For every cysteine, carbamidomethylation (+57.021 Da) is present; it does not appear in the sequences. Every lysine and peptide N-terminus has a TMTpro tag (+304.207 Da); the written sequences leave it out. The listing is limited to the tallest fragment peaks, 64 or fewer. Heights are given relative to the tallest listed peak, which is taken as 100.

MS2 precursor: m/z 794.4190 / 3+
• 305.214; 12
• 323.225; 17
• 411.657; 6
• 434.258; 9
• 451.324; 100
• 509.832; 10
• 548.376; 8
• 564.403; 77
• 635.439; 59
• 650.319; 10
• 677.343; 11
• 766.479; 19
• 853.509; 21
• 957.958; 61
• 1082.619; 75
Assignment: ENERFFGDSAASMAIK [high]
Modifications: only the fixed ones
Formula: C92[13C]14H167N23[15N]4O32S
Mass error: +0.4 ppm
Intensity explained: 79%
Cleavages seen: 8 of 15
From protein: Hypoxia up-regulated protein 1 (HYOU1, Q9Y4L1)
Protein's organism: Homo sapiens
Measured neutral mass: 2380.235 Da
Order not fixed by the main ion series: N2-E3, R4-D8, S9-A11
Peak labels: 305.214 -> tag ion | 434.258 -> b1 | 451.324 -> y1 | 564.403 -> y2 | 635.439 -> y3 | 650.319 -> b8^2 | 677.343 -> b3 | 766.479 -> y4 | 853.509 -> y5 | 1082.619 -> y8

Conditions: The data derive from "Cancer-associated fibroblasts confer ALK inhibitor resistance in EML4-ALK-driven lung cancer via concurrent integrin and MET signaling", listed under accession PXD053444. The sample was obtained from Homo sapiens. The sample: run type: fraction series; extract: whole proteome (no phospho-enrichment); tmt channels: vehicle (DMSO) or ALK inhibitor (AL1), monoculture or coculture with fibroblasts, 4 replicates each; fraction: 14. The proteins had been digested by trypsin. MS instrument: Q Exactive.